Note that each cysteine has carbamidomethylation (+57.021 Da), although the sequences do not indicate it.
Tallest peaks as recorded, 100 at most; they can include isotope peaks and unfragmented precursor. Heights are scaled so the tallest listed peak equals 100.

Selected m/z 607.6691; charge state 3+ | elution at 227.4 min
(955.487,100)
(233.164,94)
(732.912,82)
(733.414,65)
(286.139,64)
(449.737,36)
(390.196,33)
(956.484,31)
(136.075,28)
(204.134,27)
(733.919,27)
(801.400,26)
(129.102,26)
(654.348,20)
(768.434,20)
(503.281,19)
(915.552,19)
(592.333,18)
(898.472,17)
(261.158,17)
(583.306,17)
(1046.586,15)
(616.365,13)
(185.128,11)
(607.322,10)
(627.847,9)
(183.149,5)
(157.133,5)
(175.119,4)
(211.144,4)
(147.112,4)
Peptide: GDLAPLAHMSLVLLGEGK
Confidence: confident, 99%
PTMs: none
Formula: C81H137N21O24S
Precursor mass error: -0.6 ppm
Explained intensity: 54%
Species: Pseudomonas putida
Termini: one end was not made by the enzyme
Fragment matches:
| m/z | ion |
|---|---|
| 732.912 | y14^2 |
| 733.414 | y14^2+i |
| 286.139 | b3 |
| 390.196 | y4 |
| 204.134 | y2 |
| 733.919 | y14^2+2i |
| 129.102 | y1-H2O |
| 768.434 | y15^2 |
| 503.281 | y5 |
| 915.552 | y9 |
| 592.333 | y11^2 |
| 1046.586 | y10 |
| 616.365 | y6 |
| 185.128 | int. LA |
| 627.847 | y12^2 |
| 183.149 | int. PL-CO |
| 157.133 | int. LA-CO |
| 211.144 | int. PL |
| 147.112 | y1 |

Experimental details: Derived from Pseudomonas putida KT2440. Sample conditions: strain: PaW85 (KT2440 isogenic); material: whole cells; genotype: rluA deletion; medium: M9 glucose + casamino acids; time: mid-log phase. Proteolysis: trypsin. The experiment used LTQ Orbitrap XL as its mass spectrometer.